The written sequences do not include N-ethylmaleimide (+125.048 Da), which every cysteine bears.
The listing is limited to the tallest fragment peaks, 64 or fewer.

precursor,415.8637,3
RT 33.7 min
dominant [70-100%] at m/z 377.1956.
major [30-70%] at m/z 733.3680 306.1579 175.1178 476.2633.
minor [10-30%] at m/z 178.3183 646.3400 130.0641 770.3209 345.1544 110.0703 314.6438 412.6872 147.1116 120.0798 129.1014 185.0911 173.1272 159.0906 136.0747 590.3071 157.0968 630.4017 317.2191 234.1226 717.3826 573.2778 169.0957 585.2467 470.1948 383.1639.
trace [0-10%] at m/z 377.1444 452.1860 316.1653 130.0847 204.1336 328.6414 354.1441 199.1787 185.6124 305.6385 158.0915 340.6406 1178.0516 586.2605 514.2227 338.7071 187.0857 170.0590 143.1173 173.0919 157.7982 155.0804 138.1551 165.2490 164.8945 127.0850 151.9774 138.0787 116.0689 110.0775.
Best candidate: SGHTSWNVAMR (prob. 99%)
Mods: none | Elemental formula: C52H80N18O16S | Calculated monoisotopic mass: 1244.5720 Da | Precursor mass error: -2.2 ppm | Bond coverage: 7 of 10 | Neutral mass: 1244.569 Da
Assigned peaks:
110.0703,Imm-H
158.0915,y1-NH3
159.0906,Imm-W
175.1178,y1
306.1579,y2
328.6414,b6^2+
377.1444,b7-NH3^2+
377.1956,y3
383.1639,b4
452.1860,b5-H2O
470.1948,b5
476.2633,y4
573.2778,y5-NH3
590.3071,y5
770.3209,b7

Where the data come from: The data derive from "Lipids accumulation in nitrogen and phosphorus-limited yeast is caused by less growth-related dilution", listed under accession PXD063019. Species in the dataset: Yarrowia lipolytica and Rhodotorula toruloides. Sample conditions: strain: IFO0880; material: cells; method: label-free data-dependent acquisition, Orbitrap Fusion Lumos. The peptides result from digestion with trypsin. The peptide ions were fragmented by HCD.